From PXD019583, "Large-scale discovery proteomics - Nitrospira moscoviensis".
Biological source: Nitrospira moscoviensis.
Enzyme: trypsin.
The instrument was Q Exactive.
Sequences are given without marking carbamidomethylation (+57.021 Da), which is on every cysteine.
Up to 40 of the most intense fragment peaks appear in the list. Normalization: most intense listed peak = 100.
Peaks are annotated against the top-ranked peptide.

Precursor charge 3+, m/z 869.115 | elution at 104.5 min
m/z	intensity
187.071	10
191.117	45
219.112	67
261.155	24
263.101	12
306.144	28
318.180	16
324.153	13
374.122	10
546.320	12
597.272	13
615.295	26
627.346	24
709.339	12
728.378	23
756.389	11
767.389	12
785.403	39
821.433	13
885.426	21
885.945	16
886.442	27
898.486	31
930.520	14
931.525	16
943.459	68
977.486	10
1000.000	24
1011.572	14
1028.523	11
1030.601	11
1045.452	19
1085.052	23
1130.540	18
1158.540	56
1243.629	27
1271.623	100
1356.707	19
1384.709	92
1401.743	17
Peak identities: 191.117 [int FA-CO], 219.112 [int FA], 306.144 [y3-H2O], 318.180 [int GIF], 324.153 [y3], 627.346 [b5], 756.389 [b6], 821.433 [b13 2+], 885.426 [b7], 885.945 [b14 2+], 886.442 [b14 2+ isotope], 943.459 [b15 2+], 1000.000 [b16 2+], 1045.452 [b8], 1085.052 [b18 2+], 1130.540 [a9], 1158.540 [b9], 1243.629 [a10], 1271.623 [b10], 1356.707 [a11], 1384.709 [b11]
Top hit: LRIEDEECLILKEEDILGIFAS
Estimated confidence: confident
Other possibilities: none found
Mods: only the fixed ones
Molecular formula: C115H189N27O39S
Calculated mass: 2604.3357 Da
Protein match: Co-chaperonin GroES (groS, A0A0K2GAU8)
Residues the ladder does not order: L1-D5, K12-E13, L17-G18, F20-S22